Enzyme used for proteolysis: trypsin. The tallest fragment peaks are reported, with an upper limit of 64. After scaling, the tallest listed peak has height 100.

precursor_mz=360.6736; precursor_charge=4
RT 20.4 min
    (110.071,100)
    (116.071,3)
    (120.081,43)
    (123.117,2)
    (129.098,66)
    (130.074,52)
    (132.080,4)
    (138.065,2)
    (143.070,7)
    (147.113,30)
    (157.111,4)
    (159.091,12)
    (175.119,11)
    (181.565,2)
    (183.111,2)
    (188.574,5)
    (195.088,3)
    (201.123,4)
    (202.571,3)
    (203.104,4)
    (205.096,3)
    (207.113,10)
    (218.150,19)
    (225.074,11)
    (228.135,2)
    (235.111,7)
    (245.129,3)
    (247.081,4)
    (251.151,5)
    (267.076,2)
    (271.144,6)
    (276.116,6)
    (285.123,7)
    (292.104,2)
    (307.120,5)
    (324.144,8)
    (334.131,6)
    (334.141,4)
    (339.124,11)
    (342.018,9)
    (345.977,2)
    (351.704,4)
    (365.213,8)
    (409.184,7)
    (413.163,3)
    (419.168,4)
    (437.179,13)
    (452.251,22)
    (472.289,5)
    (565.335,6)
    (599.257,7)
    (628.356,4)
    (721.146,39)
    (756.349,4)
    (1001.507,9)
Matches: {"DWHPSDHISFAK": "confident"}
Modified residues: none
Precursor error: +1.6 ppm
Share of listed intensity explained: 44%
Cleavages seen: 7 of 11
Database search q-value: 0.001
Observed mass: 1438.665 Da
Annotation: 110.071 (Imm-H) | 120.081 (Imm-F) | 147.113 (y1) | 159.091 (Imm-W) | 183.111 (y3²⁺) | 201.123 (y2-NH3) | 218.150 (y2) | 251.151 (int(HI)) | 324.144 (int(WH)) | 351.704 (y6²⁺) | 437.179 (int(HPSD)) | 452.251 (y4) | 565.335 (y5) | 1001.507 (y9)